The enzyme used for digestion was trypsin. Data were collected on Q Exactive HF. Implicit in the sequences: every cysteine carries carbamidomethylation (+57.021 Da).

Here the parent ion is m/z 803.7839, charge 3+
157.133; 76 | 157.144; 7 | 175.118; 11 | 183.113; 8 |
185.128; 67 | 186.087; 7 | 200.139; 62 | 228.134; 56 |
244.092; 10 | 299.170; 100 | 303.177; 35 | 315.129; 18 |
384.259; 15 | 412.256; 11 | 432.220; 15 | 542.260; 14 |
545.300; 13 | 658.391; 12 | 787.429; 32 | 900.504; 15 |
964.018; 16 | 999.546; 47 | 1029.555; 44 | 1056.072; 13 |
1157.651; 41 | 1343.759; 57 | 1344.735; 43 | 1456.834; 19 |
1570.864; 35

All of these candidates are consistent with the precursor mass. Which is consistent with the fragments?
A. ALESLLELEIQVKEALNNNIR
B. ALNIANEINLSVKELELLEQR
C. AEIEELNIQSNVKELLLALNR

Choice B, ALNIANEINLSVKELELLEQR. Compare the matched b and y ions: 2 for A, 18 for B and 1 for C.

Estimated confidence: near certain, 99%
Ion assignments: y1 175.118 | y2 303.177 | y3 432.220 | y4 545.300 | y5 658.391 | y6 787.429 | y7 900.504 | y8 1029.555 | y9 1157.651 | y11 1343.759 | y12 1456.834 | y13 1570.864 | y16²⁺ 964.018 | y17²⁺ 999.546 | y18²⁺ 1056.072 | b2 185.128 | b3 299.170 | b4 412.256 | a2 157.133 | a4 384.259 | internal-AN 186.087 | internal-LN-CO 200.139 | internal-LN 228.134 | internal-NE 244.092 | internal-ANE 315.129